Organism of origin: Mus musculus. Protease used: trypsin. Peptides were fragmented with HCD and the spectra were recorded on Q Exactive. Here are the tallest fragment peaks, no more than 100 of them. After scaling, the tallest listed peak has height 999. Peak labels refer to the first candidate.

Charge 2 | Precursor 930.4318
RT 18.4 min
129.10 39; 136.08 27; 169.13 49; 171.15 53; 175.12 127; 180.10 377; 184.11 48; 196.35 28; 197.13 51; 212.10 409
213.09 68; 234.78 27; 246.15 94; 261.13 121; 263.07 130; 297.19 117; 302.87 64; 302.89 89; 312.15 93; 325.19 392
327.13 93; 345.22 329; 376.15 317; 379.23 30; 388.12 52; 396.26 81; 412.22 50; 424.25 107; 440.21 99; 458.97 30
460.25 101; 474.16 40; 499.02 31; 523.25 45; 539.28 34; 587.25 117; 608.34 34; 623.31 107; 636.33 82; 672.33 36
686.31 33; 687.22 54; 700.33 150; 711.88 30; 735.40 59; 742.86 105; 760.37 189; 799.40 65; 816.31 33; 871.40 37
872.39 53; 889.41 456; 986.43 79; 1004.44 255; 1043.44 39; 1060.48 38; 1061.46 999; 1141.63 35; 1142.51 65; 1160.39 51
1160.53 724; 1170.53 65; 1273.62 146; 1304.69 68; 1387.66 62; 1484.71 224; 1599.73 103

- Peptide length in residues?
  It has 16 residues.

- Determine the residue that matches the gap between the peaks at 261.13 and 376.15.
  Gap of 115.02 observed, consistent with residue mass 115.03 for aspartate (D).

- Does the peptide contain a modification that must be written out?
  Yes, the peptide bears oxidation on M2 and deamidation on N9.

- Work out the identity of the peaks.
  136.08 [Imm-Y] | 175.12 [y1] | 184.11 [int(PN-CO)] | 197.13 [b2-CH4SO] | 212.10 [int(PN)] | 213.09 [int(DP)] | 246.15 [y2] | 261.13 [b2] | 263.07 [int(M(+15.99)D)] | 312.15 [b3-CH4SO] | 325.19 [int(PNI)] | 327.13 [int(DPN)] | 345.22 [y3] | 376.15 [b3] | 424.25 [int(PNIV)] | 440.21 [int(DPNI)] | 460.25 [y4] | 474.16 [int(M(+15.99)DPN)] | 523.25 [b5-CH4SO] | 587.25 [b5] | 623.31 [y5] | 636.33 [b6-CH4SO] | 672.33 [a6] | 700.33 [b6] | 735.40 [b7-CH4SO] | 742.86 [y13++] | 760.37 [y6] | 799.40 [b7] | 871.40 [y7-H2O] | 872.39 [y7-NH3] | 889.41 [y7] | 986.43 [y8-H2O] | 1004.44 [y8] | 1043.44 [y9-H2O] | 1061.46 [y9] | 1142.51 [y10-H2O] | 1160.53 [y10] | 1273.62 [y11] | 1387.66 [y12] | 1484.71 [y13] | 1599.73 [y14]

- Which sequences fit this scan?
    IM(+15.99)DPNIVGN(+0.98)EHYDVAR | 99%

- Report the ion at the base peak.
  m/z: 1061.46 | Ion: y9 | Description: the last 9 residues (GNEHYDVAR), charge 1+

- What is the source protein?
  ATP synthase F(1) complex catalytic subunit beta, mitochondrial (Atp5f1b, P56480), residues 407 to 422.

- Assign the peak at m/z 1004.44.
  m/z 1004.44 represents y8, namely the last 8 residues (NEHYDVAR), charge 1+.